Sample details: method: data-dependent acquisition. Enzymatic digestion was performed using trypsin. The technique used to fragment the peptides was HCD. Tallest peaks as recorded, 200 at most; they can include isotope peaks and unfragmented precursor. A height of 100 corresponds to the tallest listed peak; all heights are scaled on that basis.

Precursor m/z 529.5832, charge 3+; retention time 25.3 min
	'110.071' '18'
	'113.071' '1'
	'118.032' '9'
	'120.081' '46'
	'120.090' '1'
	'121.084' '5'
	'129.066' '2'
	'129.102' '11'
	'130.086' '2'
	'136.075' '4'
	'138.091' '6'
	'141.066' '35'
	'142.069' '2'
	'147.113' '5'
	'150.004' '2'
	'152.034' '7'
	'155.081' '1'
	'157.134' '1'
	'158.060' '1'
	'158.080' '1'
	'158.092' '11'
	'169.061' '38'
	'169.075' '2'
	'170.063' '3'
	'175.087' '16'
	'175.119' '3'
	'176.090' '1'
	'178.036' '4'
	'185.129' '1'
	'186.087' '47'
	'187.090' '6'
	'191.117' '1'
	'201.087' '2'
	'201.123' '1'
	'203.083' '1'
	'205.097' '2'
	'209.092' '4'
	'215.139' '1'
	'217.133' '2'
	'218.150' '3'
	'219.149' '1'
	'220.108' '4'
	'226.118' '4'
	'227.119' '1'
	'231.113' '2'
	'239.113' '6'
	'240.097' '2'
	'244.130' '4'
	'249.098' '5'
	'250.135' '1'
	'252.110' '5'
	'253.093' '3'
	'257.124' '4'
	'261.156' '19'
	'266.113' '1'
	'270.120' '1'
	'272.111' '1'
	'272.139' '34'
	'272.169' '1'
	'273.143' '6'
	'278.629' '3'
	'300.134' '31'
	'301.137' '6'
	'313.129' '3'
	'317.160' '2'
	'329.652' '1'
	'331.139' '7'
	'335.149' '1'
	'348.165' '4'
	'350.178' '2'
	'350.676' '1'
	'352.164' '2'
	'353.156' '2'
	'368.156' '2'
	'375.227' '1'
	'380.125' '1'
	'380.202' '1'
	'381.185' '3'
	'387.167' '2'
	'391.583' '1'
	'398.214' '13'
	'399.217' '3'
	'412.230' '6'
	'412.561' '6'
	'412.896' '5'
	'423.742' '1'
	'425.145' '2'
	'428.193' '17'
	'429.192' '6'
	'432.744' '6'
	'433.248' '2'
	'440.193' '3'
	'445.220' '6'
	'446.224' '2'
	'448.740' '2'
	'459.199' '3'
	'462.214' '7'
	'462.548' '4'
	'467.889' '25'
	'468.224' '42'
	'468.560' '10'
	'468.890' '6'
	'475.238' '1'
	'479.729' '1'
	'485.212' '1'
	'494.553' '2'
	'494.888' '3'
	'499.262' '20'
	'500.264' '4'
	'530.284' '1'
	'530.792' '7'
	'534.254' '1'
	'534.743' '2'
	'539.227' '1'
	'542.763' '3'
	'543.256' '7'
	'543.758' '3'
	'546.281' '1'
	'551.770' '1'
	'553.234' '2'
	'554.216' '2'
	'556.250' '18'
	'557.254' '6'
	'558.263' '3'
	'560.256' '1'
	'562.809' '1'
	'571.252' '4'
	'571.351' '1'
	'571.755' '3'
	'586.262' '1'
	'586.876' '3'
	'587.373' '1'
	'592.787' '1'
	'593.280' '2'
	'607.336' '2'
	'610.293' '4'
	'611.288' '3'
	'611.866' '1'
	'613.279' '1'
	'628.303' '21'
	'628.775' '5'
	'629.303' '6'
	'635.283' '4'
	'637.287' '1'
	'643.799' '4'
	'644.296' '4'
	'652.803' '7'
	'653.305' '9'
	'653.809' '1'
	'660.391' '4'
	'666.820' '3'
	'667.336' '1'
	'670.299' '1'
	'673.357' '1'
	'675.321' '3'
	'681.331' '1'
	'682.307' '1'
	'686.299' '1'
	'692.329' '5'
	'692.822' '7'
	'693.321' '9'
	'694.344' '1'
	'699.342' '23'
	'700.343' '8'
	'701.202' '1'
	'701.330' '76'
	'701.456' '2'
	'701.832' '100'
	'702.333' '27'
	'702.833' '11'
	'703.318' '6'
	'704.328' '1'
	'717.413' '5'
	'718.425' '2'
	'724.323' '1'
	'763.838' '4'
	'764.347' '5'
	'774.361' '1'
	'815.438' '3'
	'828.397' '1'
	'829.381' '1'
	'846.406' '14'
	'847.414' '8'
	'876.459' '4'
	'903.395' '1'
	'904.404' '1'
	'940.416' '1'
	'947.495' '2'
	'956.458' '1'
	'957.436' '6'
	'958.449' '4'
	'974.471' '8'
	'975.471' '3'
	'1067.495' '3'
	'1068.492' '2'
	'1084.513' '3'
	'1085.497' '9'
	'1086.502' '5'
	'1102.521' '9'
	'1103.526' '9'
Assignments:
147.113  y1
261.156  y2
398.214  y3
499.262  y4
250.135  y4++
628.303  y5
699.342  y6
350.178  y6++
846.406  y7
974.471  y8
1102.521  y9
551.770  y9++
485.212  b4
613.279  b5
129.102  y1-H2O
130.086  y1-NH3
244.130  y2-NH3
380.202  y3-H2O
381.185  y3-NH3
610.293  y5-H2O
681.331  y6-H2O
682.307  y6-NH3
828.397  y7-H2O
829.381  y7-NH3
956.458  y8-H2O
957.436  y8-NH3
1084.513  y9-H2O
1085.497  y9-NH3
542.763  y9-H2O++
543.256  y9-NH3++
353.156  int. THN
368.156  int. ETH
110.071  H immonium
120.081  F immonium
121.084  F immonium isotope
350.676  y6++ isotope
399.217  y3 isotope
500.264  y4 isotope
543.758  y9-NH3++ isotope
629.303  y5 isotope
700.343  y6 isotope
847.414  y7 isotope
975.471  y8 isotope
1086.502  y9-NH3 isotope
1103.526  y9 isotope
Rank 1: SNPWQQFAETHNK, 0.99
Chemical formula: C70H99N21O22
Monoisotopic mass: 1585.7274 Da
Mass error: +0.3 ppm
Matched intensity: 25%
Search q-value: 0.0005
Order taken from the database: S1-W4